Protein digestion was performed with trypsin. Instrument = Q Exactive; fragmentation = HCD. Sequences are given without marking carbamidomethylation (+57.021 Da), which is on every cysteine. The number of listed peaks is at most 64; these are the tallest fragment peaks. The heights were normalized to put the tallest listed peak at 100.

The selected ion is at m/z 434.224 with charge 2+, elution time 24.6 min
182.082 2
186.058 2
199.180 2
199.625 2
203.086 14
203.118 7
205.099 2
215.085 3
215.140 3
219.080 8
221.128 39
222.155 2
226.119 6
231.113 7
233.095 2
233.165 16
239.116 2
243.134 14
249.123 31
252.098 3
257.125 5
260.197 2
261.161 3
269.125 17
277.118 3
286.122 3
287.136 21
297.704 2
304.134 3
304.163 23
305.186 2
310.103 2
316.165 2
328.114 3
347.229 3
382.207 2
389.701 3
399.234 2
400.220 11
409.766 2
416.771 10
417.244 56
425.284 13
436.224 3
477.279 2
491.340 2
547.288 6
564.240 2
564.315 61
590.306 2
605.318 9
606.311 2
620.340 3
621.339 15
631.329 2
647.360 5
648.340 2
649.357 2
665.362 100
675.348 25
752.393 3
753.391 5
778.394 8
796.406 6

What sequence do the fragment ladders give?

At charge 2+, a precursor m/z of 434.224 gives a neutral mass of 866.433 Da.

y ladder (C-terminus first), start = water + proton (19.018):
y2 304.163: +285.145 = a gap consistent with E + R, or V + W
y3 417.244: +113.081 = L/I
y4 564.315: +147.071 = F
y5 665.362: +101.047 = T
y6 796.406: +131.044 = M
From the last y ion up to MH+: 71.03 = A

We read the b series from the N-terminus, starting from a proton (1.007):
b2 203.086: +202.079 = a gap consistent with A + M, or D + S, or T + T
b3 304.134: +101.048 = T

What the steps support is AMTFL<gap 285.145>; they leave the rest open. L = Leu or Ile.

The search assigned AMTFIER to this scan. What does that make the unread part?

285.145 = ER (calculated 285.144)
The whole peptide comes to 866.432 Da, against 866.433 measured.

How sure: 99%
What each peak is: 304.163 y2, 417.244 y3, 564.315 y4, 665.362 y5, 796.406 y6, 203.086 b2, 304.134 b3, 287.136 y2-17, 399.234 y3-18, 400.220 y3-17, 547.288 y4-17, 648.340 y5-17, 778.394 y6-18, 389.701 y6-18(2+), 286.122 b3-18, 205.099 internal-MT-28, 215.085 internal-MT-18, 215.140 internal-IE-28, 221.128 internal-TF-28, 231.113 internal-TF-18, 233.095 internal-MT, 233.165 internal-FI-28, 243.134 internal-IE, 249.123 internal-TF, 261.161 internal-FI